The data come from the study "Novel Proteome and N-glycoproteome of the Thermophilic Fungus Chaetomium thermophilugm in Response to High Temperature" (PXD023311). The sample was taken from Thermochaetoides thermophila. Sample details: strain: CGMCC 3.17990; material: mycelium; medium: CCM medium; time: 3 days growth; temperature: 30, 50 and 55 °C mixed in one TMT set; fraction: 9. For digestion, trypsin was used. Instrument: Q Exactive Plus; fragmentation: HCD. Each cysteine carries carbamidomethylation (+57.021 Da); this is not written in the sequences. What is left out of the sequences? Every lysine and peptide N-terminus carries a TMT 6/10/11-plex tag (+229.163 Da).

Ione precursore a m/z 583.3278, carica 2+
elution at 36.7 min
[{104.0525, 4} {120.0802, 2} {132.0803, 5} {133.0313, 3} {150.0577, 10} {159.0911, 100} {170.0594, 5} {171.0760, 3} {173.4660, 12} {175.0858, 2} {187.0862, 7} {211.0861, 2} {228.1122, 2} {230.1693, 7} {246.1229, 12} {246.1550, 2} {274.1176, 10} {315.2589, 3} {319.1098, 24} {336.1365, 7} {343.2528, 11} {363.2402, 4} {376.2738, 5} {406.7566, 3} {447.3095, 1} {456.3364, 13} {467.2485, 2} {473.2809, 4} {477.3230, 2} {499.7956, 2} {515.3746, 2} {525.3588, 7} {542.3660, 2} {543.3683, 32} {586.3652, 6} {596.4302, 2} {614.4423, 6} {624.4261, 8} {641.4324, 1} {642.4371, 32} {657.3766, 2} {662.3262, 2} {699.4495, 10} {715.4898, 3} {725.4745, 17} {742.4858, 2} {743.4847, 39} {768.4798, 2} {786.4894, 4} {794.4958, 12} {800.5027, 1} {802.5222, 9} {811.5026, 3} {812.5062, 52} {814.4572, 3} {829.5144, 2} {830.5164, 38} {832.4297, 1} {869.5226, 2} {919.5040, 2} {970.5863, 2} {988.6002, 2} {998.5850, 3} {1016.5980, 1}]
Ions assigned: 104.0525 (immonium M), 150.0577 (y1), 159.0911 (immonium W), 230.1693 (whole tag), 246.1229 (int SW-CO), 274.1176 (int SW), 315.2589 (a1), 336.1365 (y2), 343.2528 (b1), 456.3364 (b2), 515.3746 (a3), 525.3588 (b3-H2O), 543.3683 (b3), 614.4423 (a4), 624.4261 (b4-H2O), 642.4371 (b4), 715.4898 (a5), 725.4745 (b5-H2O), 743.4847 (b5), 802.5222 (a6), 812.5062 (b6-H2O), 830.5164 (b6), 988.6002 (a7), 998.5850 (b7-H2O), 1016.5980 (b7)
Candidate sequences:
1. ILSVTSWM	99%
PTMs: only the fixed ones
Chemical formula: C51[13C]4H89N10[15N]O14S
Monoisotopic mass: 1164.6416 Da
Precursor error: -0.4 ppm
Intensity explained: 74%
Bonds covered: 7 of 7
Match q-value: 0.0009
Species: Chaetomium thermophilum
Residues whose order the peaks leave open: none